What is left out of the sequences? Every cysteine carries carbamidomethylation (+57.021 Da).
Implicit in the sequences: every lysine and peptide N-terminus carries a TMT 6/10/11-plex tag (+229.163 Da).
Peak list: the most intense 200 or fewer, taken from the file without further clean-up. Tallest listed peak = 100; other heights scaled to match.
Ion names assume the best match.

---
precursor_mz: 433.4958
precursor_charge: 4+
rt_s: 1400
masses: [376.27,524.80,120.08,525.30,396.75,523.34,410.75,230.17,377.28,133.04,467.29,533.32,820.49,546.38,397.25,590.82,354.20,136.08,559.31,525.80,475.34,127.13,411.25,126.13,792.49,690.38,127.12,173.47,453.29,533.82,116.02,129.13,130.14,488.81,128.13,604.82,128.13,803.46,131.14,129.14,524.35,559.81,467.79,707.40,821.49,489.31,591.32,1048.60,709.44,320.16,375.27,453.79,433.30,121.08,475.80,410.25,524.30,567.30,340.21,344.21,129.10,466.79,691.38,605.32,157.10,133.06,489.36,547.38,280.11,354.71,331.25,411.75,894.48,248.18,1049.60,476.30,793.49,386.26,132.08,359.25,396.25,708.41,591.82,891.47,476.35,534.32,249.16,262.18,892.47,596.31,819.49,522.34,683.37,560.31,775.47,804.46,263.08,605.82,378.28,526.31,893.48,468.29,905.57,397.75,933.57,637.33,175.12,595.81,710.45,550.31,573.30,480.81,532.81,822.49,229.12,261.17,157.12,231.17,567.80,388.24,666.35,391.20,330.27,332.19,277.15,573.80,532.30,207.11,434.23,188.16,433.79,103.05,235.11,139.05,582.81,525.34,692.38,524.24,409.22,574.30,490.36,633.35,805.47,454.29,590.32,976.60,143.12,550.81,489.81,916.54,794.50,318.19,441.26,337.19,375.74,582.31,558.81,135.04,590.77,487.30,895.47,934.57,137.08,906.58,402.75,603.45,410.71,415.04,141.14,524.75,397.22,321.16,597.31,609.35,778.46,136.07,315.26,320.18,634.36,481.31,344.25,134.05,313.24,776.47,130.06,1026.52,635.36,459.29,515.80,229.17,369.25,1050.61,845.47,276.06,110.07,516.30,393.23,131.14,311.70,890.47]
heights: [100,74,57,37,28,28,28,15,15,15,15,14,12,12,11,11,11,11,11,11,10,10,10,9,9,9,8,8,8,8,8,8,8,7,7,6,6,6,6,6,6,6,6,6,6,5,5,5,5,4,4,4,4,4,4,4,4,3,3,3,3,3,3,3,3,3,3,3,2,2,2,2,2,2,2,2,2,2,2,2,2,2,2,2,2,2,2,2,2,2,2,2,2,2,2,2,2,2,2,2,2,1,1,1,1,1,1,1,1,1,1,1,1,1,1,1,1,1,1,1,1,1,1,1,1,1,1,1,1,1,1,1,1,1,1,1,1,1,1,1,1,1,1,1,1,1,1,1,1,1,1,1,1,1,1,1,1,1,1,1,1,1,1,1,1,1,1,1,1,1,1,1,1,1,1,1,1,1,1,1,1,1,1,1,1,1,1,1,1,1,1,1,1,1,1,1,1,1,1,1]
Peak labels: y1 +K 376.27, y2 +F 523.34, y2++ 262.18, y3 +C 683.37, b4 707.40, b4++ 354.20, b5 +I 820.49, b5++ 410.75, b6 +I 933.57, b6++ 467.29, b7 +D 1048.60, b7++ 524.80, b8++ +C 604.82, y1-NH3 359.25, y3-NH3 666.35, y8-H2O++ 582.81, b2-NH3 532.30, b3-NH3 633.35, b4-NH3 690.38, b5-NH3 803.46, b6-NH3 916.54, b7-H2O++ 515.80, b8-H2O++ 595.81, b8-NH3++ 596.31, a5 792.49, a6 905.57, internal ID 229.12, internal DC 276.06, immonium F 120.08, immonium C(cam) 133.04, immonium Y 136.08, tag ion 230.17, reporter ion 126.13, reporter ion 127.12, reporter ion 127.13, reporter ion 128.13, reporter ion 128.13, reporter ion 129.13, reporter ion 129.14, reporter ion 130.14, reporter ion 131.14, reporter ion 131.14, immonium F M+1 121.08, immonium C(cam) M+1 134.05, immonium Y M+1 137.08, tag ion M+1 231.17, b4++ M+1 354.71, y1 M+1 377.28, y1 M+2 378.28, b5++ M+1 411.25, b5++ M+2 411.75, b6++ M+1 467.79, b6++ M+2 468.29, y2 M+1 524.35, b7++ M+1 525.30, b7++ M+2 525.80, b7++ M+3 526.31, b8++ M+1 605.32, b8++ M+2 605.82, b3-NH3 M+1 634.36, b4-NH3 M+1 691.38, b4-NH3 M+2 692.38, b4 M+1 708.41, a5 M+1 793.49, a5 M+2 794.50, b5-NH3 M+1 804.46, b5-NH3 M+2 805.47, b5 M+1 821.49, b5 M+2 822.49, a6 M+1 906.58, b6 M+1 934.57, b7 M+1 1049.60, b7 M+2 1050.61
Leading candidate: RYTGIIDCFK, 99%
Formula: C73[13C]8H129N17[15N]2O20S
Precursor mass error: -2.9 ppm
Explained intensity: 67%
Bonds covered: 6 of 9
Source protein: ADP/ATP translocase (CTHT_0015330, G0S1Y8)
Residues: 58-67
Organism: Chaetomium thermophilum
Measured neutral mass: 1729.954 Da
Residues the ladder does not order: R1-G4

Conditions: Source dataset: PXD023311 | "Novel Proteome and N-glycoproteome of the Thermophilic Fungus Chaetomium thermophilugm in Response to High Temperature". In terms of species, the sample is from Thermochaetoides thermophila. Sample conditions: strain: CGMCC 3.17990; material: mycelium; medium: CCM medium; time: 3 days growth; temperature: 30, 50 and 55 °C mixed in one TMT set; fraction: 6. The peptides result from digestion with trypsin. The spectra come from Q Exactive Plus, and fragmentation was by HCD.